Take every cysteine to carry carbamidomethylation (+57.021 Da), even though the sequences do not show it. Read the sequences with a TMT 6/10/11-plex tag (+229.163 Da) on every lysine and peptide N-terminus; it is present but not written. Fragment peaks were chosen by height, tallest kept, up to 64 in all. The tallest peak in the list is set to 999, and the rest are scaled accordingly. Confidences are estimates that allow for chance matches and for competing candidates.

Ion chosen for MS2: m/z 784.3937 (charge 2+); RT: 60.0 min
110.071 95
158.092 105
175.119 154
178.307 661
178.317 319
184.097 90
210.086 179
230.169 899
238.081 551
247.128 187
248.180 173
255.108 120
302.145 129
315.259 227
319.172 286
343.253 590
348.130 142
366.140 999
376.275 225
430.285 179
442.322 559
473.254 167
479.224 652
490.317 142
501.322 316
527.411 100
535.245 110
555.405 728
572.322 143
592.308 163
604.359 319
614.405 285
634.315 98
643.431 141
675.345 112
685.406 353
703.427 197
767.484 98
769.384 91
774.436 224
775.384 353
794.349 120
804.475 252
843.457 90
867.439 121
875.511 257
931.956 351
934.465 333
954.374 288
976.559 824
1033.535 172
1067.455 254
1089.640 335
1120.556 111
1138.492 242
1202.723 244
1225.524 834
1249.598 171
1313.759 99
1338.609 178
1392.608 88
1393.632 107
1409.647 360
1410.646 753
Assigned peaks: y1-NH3+ at 158.092, y1+ at 175.119, cleaved tag at 230.169, y3-NH3+ at 302.145, a1+ at 315.259, y3+ at 319.172, b1+ at 343.253, b2+ at 430.285, b3+ at 501.322, y5+ at 535.245, b4+ at 614.405, y6+ at 634.315, b5+ at 774.436, prec-H2O++ at 775.384, y7+ at 794.349, b6+ at 934.465, y8+ at 954.374, b7+ at 1033.535, y9+ at 1067.455, b8+ at 1120.556, y10+ at 1138.492, y11+ at 1225.524, b9+ at 1249.598
Peptide call: LSALCCVSESGR
Conf.: 99%
PTMs: only the fixed ones
Elemental formula: C60[13C]4H111N18[15N]O22S2
Precursor error: +2.0 ppm
Measured neutral mass: 1566.773 Da

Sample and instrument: Sample from Arabidopsis thaliana. Experimental condition: strain: Col-4; material: seedlings; genotype: wild type; medium: half-strength Murashige and Skoog, 1% sucrose, agar; fraction: 5. Cleaved with trypsin. Instrument used: Orbitrap Fusion Lumos. Fragmentation used: HCD.